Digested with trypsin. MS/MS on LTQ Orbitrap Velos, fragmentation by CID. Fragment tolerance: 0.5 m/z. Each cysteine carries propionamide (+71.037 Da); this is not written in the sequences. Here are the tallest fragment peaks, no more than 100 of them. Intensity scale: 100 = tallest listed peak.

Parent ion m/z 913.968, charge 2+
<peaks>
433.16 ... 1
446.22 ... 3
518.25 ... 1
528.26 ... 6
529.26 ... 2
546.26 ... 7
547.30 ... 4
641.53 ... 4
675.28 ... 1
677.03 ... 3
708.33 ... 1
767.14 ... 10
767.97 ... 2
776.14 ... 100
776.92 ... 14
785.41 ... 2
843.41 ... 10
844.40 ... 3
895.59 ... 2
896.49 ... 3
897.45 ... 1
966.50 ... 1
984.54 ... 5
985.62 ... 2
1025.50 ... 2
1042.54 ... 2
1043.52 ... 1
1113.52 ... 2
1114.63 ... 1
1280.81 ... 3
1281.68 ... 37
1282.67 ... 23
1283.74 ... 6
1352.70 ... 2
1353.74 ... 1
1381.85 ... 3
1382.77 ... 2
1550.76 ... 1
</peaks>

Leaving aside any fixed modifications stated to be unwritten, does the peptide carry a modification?
Modifications to report: none.

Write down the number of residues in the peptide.
18 residues.

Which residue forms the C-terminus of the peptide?
Lysine [K].

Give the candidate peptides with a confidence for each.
{"YLPTAPAAQAPAQTPDSK": 0.99}

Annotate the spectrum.
ion	m/z
y4	446.22
y5 +T	547.30
y6 +Q	675.28
y8 +PA	843.41
y10 +QA	1042.54
y11 +A	1113.52
y13 +PA	1281.68
y13^2	641.53
y14 +A	1352.70
y14^2	677.03
y16^2 +PT	776.14
b5	546.26
b8 +PAA	785.41
b10 +QA	984.54
b13 +PAQ	1280.81
b14 +T	1381.85
y16-H2O^2	767.14
b5-H2O	528.26
b10-H2O	966.50
y8 isotope	844.40
b10 isotope	985.62
y10 isotope	1043.52
y11 isotope	1114.63
y13 isotope	1282.67
b14 isotope	1382.77

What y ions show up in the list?
y4, y5, y6, y8, y10, y11, y13, y14 and y16.

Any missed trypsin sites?
Missed sites: 0.

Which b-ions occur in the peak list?
b5, b8, b10, b13 and b14.